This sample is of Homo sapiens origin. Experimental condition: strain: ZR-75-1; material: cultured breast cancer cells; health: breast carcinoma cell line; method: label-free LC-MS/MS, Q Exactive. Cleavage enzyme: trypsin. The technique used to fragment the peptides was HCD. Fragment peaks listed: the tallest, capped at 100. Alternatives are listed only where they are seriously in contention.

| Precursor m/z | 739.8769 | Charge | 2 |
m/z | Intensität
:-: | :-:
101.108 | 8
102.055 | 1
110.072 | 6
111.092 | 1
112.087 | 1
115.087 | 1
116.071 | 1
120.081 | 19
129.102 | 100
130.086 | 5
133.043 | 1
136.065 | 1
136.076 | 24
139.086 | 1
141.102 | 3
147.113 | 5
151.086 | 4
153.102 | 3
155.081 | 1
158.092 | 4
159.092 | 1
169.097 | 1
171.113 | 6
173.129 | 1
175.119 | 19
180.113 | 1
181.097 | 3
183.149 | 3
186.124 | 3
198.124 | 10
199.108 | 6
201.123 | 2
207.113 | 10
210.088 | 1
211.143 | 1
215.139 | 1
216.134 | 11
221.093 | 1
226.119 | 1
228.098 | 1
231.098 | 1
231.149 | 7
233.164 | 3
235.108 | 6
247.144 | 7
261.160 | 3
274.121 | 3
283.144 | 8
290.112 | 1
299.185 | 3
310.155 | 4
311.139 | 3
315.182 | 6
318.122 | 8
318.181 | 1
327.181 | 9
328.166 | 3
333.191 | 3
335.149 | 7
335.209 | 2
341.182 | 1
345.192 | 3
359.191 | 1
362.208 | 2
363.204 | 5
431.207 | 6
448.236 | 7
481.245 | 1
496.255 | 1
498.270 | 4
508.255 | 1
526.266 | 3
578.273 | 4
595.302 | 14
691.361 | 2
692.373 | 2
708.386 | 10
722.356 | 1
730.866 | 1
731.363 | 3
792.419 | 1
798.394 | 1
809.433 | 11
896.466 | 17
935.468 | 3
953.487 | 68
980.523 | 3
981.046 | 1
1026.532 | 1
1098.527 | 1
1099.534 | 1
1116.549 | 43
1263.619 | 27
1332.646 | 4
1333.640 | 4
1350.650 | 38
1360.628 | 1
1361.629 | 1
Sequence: KSFYGSTLFLC[+57.0215]R
Match confidence: secure
Could also be: n/a
Mods: carbamidomethylation on C11
Calculated mass: 1477.7388 Da
Mass error: +0.3 ppm
Matched intensity: 66%
Cleavages seen: 11 of 11
Protein: Fatty acid synthase (FASN, P49327)
Protein positions: 1393-1404
Neutral mass: 1477.739 Da
Ions assigned:
| m/z | ion |
|---|---|
| 175.12 | y1+ |
| 335.15 | y2+ |
| 448.24 | y3+ |
| 595.30 | y4+ |
| 708.39 | y5+ |
| 809.43 | y6+ |
| 896.47 | y7+ |
| 953.49 | y8+ |
| 1116.55 | y9+ |
| 1263.62 | y10+ |
| 1350.65 | y11+ |
| 216.13 | b2+ |
| 363.20 | b3+ |
| 526.27 | b4+ |
| 158.09 | y1-NH3+ |
| 318.12 | y2-NH3+ |
| 431.21 | y3-NH3+ |
| 578.27 | y4-NH3+ |
| 691.36 | y5-NH3+ |
| 935.47 | y8-H2O+ |
| 1099.53 | y9-NH3+ |
| 1332.65 | y11-H2O+ |
| 198.12 | b2-H2O+ |
| 199.11 | b2-NH3+ |
| 345.19 | b3-H2O+ |
| 508.26 | b4-H2O+ |
| 101.11 | a1+ |
| 335.21 | a3+ |
| 498.27 | a4+ |
| 730.87 | parent-H2O++ |
| 731.36 | parent-NH3++ |
| 207.11 | int(SF-CO) |
| 215.14 | int(TL) |
| 221.09 | int(YG) |
| 233.16 | int(LF-CO) |
| 235.11 | int(SF) |
| 261.16 | int(LF) |
| 274.12 | int(LC[+57.0215]) |
| 283.14 | int(FY-CO) |
| 311.14 | int(FY) |
| 359.19 | int(GSTL) |
| 362.21 | int(TLF) |
| 112.09 | R-NH3 immonium |
| 120.08 | F immonium |
| 133.04 | C(cam) immonium |
| 136.08 | Y immonium |
| 1333.64 | y11-H2O+ iso1 |